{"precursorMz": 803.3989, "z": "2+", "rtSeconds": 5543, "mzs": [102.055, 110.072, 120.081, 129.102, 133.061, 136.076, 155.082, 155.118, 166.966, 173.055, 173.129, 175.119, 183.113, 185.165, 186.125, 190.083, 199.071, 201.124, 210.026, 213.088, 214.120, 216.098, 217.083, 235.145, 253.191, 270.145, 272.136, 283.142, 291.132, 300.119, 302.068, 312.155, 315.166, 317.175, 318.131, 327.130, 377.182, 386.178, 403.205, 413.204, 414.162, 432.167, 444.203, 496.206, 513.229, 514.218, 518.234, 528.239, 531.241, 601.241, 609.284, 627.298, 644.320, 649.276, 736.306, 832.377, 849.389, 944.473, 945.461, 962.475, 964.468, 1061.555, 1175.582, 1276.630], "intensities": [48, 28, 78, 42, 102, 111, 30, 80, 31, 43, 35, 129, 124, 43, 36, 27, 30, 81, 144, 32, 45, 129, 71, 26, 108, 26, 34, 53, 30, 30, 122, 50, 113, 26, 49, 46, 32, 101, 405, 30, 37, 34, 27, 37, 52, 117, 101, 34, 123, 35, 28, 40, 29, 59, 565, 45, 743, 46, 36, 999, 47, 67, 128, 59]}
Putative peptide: ISETNVILSMDNNR
Estimated confidence: very high, 99%
PTMs: none
Elemental formula: C65H112N20O25S
Protein: Keratin, type II cytoskeletal 1 (KRT1, P04264)
Location: 330-343
Order not fixed by the main ion series: I1-S2
Peaks accounted for:
175.119 y1
403.205 y3
518.234 y4
649.276 y5
736.306 y6
849.389 y7
962.475 y8
1061.555 y9
1175.582 y10
1276.630 y11
201.124 b2
644.320 b6
272.136 y2-17
386.178 y3-17
944.473 y8-18
183.113 b2-18
312.155 b3-18
413.204 b4-18
627.298 b6-17
173.129 a2
186.125 int(NV-28)
199.071 int(SE-18)
214.120 int(NV)
216.098 int(TN)
217.083 int(SE)
300.119 int(SET-18)
315.166 int(TNV)
318.131 int(SET)
102.055 imm(E)

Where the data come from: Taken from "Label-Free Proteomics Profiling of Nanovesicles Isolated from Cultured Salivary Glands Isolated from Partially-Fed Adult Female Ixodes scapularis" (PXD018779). The biological material was derived from Ixodes scapularis. Salivary gland culture 24 h in vesicle-free L15C300; vesicles concentrated (300 kDa), sucrose gradient, ultracentrifuged; SDS-PAGE, silver stain, in-gel trypsin/Lys-C digestion, ZipTip; nanoLC C18 180 min gradient, Q Exactive HF DDA. Conditions of this sample: material: salivary gland extracellular vesicles; time: partially fed adult female, 24 hours ex vivo culture; medium: L15C300 vesicle-free medium; extract: sucrose gradient vesicle fraction. The peptides come from proteins digested with trypsin. What were the spectra measured on? Q Exactive HF.